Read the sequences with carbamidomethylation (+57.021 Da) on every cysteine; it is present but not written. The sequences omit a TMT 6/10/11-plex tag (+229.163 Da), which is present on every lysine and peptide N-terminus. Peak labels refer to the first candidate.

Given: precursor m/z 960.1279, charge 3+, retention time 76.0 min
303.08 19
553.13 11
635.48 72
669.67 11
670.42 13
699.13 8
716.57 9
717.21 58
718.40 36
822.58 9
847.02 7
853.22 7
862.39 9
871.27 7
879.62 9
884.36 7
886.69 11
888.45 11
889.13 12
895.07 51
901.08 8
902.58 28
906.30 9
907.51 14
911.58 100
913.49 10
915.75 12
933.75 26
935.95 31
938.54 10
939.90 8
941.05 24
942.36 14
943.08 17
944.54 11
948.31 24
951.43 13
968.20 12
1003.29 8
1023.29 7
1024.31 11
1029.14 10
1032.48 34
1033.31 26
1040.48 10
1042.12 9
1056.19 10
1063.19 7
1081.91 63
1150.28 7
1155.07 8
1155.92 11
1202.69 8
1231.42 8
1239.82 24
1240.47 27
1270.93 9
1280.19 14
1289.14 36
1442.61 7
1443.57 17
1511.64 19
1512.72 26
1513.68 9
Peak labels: y11 2+ 635.48; b17 2+ 1081.91; y6 717.21; b17-H3PO4 2+ 1032.48; b14 2+ 902.58; b21-H3PO4 2+ 1239.82; y2 303.08; b16 2+ 1024.31; a6 888.45; y21 3+ 822.58; b20 2+ 1231.42; a9 1202.69; b11 1442.61
Candidate: ALIQTCLNSPDS(+79.97)PPRSDPTTDQR
Confidence: favoured, 80%
Other possibilities: -
Precursor neutral mass: 2877.362 Da

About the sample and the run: Sample source (organism): Mus musculus. Experimental condition: strain: Collaborative Cross strains (mixed in multiplex); material: liver; treatment: fasted 6 hours; extract: Fe-NTA phosphopeptide enrichment; multiplexed samples: male and female mice of 58 Collaborative Cross strains plus pooled reference. Protein cleavage by trypsin. Fragmented by CID. Low-resolution MS/MS; allow 0.5 m/z on fragment masses.